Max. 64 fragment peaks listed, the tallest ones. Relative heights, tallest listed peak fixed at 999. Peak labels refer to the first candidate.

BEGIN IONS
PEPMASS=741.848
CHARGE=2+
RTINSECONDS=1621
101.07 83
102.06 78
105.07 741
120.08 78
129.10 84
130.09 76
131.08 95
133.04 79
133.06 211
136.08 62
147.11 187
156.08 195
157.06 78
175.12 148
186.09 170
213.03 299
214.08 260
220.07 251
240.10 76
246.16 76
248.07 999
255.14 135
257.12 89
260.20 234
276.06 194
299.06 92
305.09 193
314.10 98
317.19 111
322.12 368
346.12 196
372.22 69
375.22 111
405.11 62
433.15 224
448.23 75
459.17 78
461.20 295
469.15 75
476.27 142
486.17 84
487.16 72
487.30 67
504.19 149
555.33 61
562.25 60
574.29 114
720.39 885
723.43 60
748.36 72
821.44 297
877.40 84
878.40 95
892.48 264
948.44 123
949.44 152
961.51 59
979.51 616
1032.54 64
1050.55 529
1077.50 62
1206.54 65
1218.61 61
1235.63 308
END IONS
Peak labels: 101.07 Imm-Q; 120.08 Imm-F; 129.10 y1-H2O; 130.09 y1-NH3; 133.04 Imm-C(cam); 147.11 y1; 186.09 internal-GQ; 220.07 a2; 248.07 b2; 257.12 internal-GQA; 260.20 y2; 305.09 b3; 346.12 internal-C(cam)GQ; 375.22 y3; 433.15 b4; 461.20 internal-PFTD; 476.27 y4; 486.17 b5-H2O; 487.16 b5-NH3; 504.19 b5; 574.29 internal-PFTDI; 720.39 y6; 821.44 y7; 892.48 y8; 961.51 y9-H2O; 979.51 y9; 1032.54 y10-H2O; 1050.55 y10; 1218.61 y12-NH3; 1235.63 y12
Assignment: SC(cam)GQASATPFTDIK
Assignment confidence: 99%
PTMs: carbamidomethylation on C2 | Elemental formula: C62H99N17O23S | Calculated mass: 1481.6820 Da | Intensity explained: 60% | Bonds covered: 11 of 13 | Observed mass: 1481.681 Da | Specificity: one end was not made by the enzyme | Order taken from the database: S1-C2, P9-F10

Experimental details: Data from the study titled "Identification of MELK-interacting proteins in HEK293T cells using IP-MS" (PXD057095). Source organism: Homo sapiens. The sample: strain: HEK293T; material: cell lysate; extract: anti-FLAG immunoprecipitate, 3×FLAG peptide eluate; time: 48 h after transfection. Protein cleavage by trypsin. Mass spectrometer Q Exactive HF, fragmentation HCD.